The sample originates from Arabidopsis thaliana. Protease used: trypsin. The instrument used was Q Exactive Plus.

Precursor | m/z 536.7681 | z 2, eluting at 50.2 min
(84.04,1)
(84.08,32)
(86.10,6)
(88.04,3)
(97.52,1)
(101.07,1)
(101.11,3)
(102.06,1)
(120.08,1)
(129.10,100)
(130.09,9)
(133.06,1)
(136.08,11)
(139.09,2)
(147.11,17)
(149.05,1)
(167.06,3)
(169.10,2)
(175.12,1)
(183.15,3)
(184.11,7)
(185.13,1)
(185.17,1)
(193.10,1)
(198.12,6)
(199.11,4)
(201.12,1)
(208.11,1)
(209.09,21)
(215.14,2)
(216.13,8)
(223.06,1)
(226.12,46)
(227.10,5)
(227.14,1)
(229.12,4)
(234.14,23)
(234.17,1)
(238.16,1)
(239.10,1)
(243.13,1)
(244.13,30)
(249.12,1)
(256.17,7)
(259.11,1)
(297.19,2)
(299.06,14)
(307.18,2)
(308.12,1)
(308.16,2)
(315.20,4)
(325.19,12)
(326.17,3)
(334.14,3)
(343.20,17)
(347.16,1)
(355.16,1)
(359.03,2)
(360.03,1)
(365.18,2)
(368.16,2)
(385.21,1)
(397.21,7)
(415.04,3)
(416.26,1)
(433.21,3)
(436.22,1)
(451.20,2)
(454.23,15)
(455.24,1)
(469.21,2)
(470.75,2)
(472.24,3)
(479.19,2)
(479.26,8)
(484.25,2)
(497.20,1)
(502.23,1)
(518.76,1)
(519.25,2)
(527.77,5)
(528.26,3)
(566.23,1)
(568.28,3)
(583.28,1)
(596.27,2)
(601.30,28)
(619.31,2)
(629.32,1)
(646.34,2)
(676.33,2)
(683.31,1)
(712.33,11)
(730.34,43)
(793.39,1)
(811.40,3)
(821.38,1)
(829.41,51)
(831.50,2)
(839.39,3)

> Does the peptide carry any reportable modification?
No reportable modification.

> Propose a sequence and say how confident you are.
1) DKVEFGYSK 0.99

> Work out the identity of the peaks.
129.10 (y1-H2O); 829.41 (y7); 226.12 (b2-H2O); 730.34 (y6); 84.08 (imm K-NH3); 244.13 (b2); 601.30 (y5); 234.14 (y2); 147.11 (y1); 343.20 (b3); 454.23 (y4); 325.19 (b3-H2O); 136.08 (imm Y); 712.33 (y6-H2O); 130.09 (y1-NH3); 479.26 (y8++); 216.13 (a2); 397.21 (y3); 227.10 (b2-NH3); 527.77 (prec-H2O++); 229.12 (int VE); 315.20 (a3); 811.40 (y7-H2O); 433.21 (int VEFG); 326.17 (b3-NH3); 334.14 (int EFG); 528.26 (prec-NH3++); 88.04 (a1); 839.39 (b7); 472.24 (b4); 101.11 (imm K); 676.33 (b6); 470.75 (y8-NH3++); 619.31 (b5); 368.16 (int FGY); 436.22 (y4-H2O); 497.20 (int EFGY); 583.28 (y5-H2O); 84.04 (imm E-H2O); 821.38 (b7-H2O); 201.12 (int VE-CO); 120.08 (imm F); 102.06 (imm E); 308.12 (int GYS)

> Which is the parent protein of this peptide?
Cystine lyase CORI3 (CORI3, Q9SUR6), residues 314 to 322 (other genes whose proteins hold it: 1).

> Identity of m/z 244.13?
At m/z 244.13 the ion is b2, which denotes the first 2 residues (DK), charge 1+.